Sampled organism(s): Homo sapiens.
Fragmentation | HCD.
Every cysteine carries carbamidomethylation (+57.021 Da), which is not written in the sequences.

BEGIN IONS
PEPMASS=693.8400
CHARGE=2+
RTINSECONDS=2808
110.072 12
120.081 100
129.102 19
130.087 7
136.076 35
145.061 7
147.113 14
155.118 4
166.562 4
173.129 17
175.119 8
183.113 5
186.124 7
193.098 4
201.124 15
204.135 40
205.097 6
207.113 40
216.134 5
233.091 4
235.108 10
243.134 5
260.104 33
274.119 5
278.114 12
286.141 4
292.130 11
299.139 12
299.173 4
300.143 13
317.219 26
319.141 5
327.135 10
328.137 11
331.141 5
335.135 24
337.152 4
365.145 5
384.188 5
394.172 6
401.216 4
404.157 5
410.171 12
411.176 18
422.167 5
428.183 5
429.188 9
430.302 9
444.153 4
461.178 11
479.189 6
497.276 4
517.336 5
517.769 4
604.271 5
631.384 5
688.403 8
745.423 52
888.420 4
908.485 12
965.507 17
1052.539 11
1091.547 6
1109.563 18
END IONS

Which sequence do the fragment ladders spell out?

Neutral mass 1385.665 Da (precursor m/z 693.8400, 2+).

y series | from C-terminus | start H2O + H+ (19.018):
y1 147.113: +128.095 = K
y2 204.135: +57.022 = G
y3 317.219: +113.084 = L/I
y4 430.302: +113.083 = L/I
y5 517.336: +87.034 = S
y6 631.384: +114.048 = N
y7 688.403: +57.019 = G
y8 745.423: +57.020 = G
y9 908.485: +163.062 = Y
y10 965.507: +57.022 = G
y11 1052.539: +87.032 = S
y12 1109.563: +57.024 = G
Interval from the last y ion to the full peptide (MH+): 277.11 = perhaps N + Y (order unknown)

b series, read from the N-terminus, starting from a proton (1.007):
b2 278.114: +277.107 = perhaps N + Y (order unknown)
b3 335.135: +57.021 = G
b4 422.167: +87.032 = S
b5 479.189: +57.022 = G

Together the steps give <gap 277.107>GSGYGGNSLLGK, with each open stretch written as its mass. Read L as L or I.

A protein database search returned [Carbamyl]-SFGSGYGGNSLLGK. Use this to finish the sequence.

277.107 = [Carbamyl]-SF (calculated 277.106)
The whole peptide comes to 1385.658 Da, against 1385.665 measured.

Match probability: 0.99
Annotation: 147.113: y1 | 204.135: y2 | 317.219: y3 | 430.302: y4 | 517.336: y5 | 631.384: y6 | 688.403: y7 | 745.423: y8 | 908.485: y9 | 965.507: y10 | 1052.539: y11 | 1109.563: y12 | 278.114: b2 | 335.135: b3 | 422.167: b4 | 479.189: b5 | 129.102: y1-18 | 130.087: y1-17 | 186.124: y2-18 | 517.769: y11-18(2+) | 1091.547: y12-18 | 260.104: b2-18 | 404.157: b4-18 | 461.178: b5-18 | 394.172: a4 | 145.061: GS internal | 173.129: SL-28 internal | 183.113: SL-18 internal | 201.124: SL internal | 205.097: FG internal | 274.119: FGS-18 internal | 292.130: FGS internal | 365.145: GSGY internal | 120.081: F immonium | 136.076: Y immonium